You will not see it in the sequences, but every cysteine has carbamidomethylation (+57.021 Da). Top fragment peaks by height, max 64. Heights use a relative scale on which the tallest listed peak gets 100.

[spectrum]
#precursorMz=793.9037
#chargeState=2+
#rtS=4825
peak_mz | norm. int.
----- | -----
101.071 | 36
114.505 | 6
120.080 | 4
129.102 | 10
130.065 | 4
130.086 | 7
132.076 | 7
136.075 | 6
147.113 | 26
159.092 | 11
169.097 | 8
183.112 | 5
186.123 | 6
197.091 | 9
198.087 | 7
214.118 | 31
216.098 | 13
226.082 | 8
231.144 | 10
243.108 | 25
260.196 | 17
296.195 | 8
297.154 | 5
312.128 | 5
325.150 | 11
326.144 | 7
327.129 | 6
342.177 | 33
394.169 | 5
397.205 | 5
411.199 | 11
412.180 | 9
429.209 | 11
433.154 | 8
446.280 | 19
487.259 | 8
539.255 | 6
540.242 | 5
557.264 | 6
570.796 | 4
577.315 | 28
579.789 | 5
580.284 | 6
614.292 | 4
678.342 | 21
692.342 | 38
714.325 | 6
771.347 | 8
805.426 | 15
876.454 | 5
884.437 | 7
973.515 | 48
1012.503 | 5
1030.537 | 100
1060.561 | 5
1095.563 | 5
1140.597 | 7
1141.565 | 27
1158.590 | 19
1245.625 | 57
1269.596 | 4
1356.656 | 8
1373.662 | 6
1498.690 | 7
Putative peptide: VNQSQGPAIDMWIK [0.99]
Precursor error: +0.4 ppm | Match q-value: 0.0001 | Source protein: ATP-dependent Clp protease proteolytic subunit (AXG93_4735s1030, A0A176WNJ4) | Protein's organism: Marchantia polymorpha
Assignments: imm(Q) (101.07), y1-18 (129.10), y1-17 (130.09), y1 (147.11), imm(W) (159.09), int. PA (169.10), a2 (186.12), b2-17 (197.09), int. QS-18 (198.09), b2 (214.12), int. QS (216.10), int. NQ (243.11), y2 (260.20), b3-17 (325.15), b3 (342.18), int. PAID (397.21), b4-18 (411.20), b4-17 (412.18), b4 (429.21), int. DMW (433.15), y3 (446.28), y8^2 (487.26), b5-18 (539.26), b5-17 (540.24), b5 (557.26), y10-18^2 (570.80), y4 (577.32), b6 (614.29), y12-18^2 (678.34), y5 (692.34), int. PAIDMW (714.33), y6 (805.43), y8 (973.52), y9 (1030.54), y10-17 (1141.57), y10 (1158.59), y11 (1245.63), y12-17 (1356.66)

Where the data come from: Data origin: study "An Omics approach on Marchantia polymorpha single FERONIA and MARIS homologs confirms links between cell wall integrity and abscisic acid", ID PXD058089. Biological source: Marchantia polymorpha. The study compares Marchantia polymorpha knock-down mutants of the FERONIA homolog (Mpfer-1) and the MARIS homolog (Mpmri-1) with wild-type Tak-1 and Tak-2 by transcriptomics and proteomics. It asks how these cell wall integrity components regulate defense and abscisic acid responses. The sample: run type: fraction series; material: thallus with rhizoids; pooled conditions: Tak-1, Tak-2, Mpfer-1, Mpmri-1; extract: strong cation exchange fractionation; fraction: SCX fraction 5. The enzyme used for digestion was trypsin. Mass spectrometer Q Exactive Plus, fragmentation HCD.